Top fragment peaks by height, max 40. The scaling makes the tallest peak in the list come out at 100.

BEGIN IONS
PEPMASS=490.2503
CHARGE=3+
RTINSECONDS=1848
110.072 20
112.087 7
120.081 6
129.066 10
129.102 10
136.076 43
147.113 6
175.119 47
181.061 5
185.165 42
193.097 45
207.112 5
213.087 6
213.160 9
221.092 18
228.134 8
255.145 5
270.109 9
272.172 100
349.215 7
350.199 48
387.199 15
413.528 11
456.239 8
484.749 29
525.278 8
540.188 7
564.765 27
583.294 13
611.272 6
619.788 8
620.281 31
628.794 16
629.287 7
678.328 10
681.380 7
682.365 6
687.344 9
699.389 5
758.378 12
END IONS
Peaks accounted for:
ion	m/z
y1+ +R	175.119
y3+ +PD	387.199
y6+ +VGR	699.389
y6++	350.199
y8++ +PD	456.239
y9++ +G	484.749
y10++ +C(+57.02)	564.765
y11++ +Q	628.794
y12++ +V	678.328
b2+ +IV	213.160
y5-NH3+	583.294
y6-H2O+	681.380
y6-NH3+	682.365
y11-H2O++	619.788
y11-NH3++	620.281
a2+	185.165
int PD	213.087
int VQ	228.134
int GPD	270.109
int PDVGR	525.278
imm(R-NH3)	112.087
Top candidate: IVQC(+57.02)GPDVGRPDR (confidence 99%)
Modified residues: carbamidomethylation on C4 | Monoisotopic mass: 1467.7252 Da | Share of listed intensity explained: 52% | Bond coverage: 8 of 12 | Protein's organism: Homo sapiens | Residues the ladder does not order: P6-D7, V8-R10, P11-D12

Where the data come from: Organism(s): Homo sapiens. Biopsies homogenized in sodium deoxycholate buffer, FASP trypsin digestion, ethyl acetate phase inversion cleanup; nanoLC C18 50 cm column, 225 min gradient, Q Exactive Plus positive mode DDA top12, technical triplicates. Sample conditions: material: colon mucosa biopsy (sigmoid); clinical group: ulcerative colitis (non-inflamed tissue); method: nanoLC C18, Q Exactive Plus, positive DDA, label-free. Fragmentation technique: HCD.